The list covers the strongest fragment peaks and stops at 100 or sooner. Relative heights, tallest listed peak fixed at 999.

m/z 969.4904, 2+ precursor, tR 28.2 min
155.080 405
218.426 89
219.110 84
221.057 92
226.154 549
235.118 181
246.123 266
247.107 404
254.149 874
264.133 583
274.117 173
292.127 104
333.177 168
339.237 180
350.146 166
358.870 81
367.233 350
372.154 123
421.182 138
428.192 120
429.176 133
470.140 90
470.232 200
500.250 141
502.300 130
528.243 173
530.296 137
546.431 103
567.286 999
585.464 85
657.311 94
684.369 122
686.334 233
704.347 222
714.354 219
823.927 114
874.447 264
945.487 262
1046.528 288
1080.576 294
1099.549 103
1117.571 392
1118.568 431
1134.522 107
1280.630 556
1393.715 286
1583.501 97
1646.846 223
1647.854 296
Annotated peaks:
y(5)	567.286
internal-PGV	254.149
a(2)	264.133
y(12)	1280.630
y(11)+i	1118.568
internal-PG	155.080
y(11)	1117.571
internal-PGVL	367.233
y(16)+i	1647.854
y(10)	1046.528
y(13)	1393.715
y(8)	874.447
y(9)	945.487
y(6)-18	686.334
y(16)	1646.846
y(6)	704.347
y(4)	470.232
internal-HP	235.118
b(2)-18	274.117
b(5)-17	528.243
y(3)	333.177
internal-PHD	350.146
internal-PHDA	421.182
internal-PGVLY	530.296
b(4)-17	429.176
b(3)-17	372.154
b(4)-18	428.192
y(16)^2	823.927
b(2)	292.127
y(11)-18	1099.549
Peptide matches:
#1 QYPGVLYATAGIHPHDAK - firm
Molecular formula: C89H132N24O25
Theoretical neutral mass: 1936.9795 Da
Mass error: -6.9 ppm
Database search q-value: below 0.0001
Taxon: Flavobacterium johnsoniae
Precursor neutral mass: 1936.966 Da
Residues whose order the peaks leave open: Q1-Y2, P3-V5, G11-I12, D16-K18

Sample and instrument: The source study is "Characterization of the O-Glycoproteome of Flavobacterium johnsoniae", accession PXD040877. The sample comes from Flavobacterium johnsoniae UW101. Proteins were subjected to digestion with trypsin. The spectra were recorded on Orbitrap Fusion Lumos.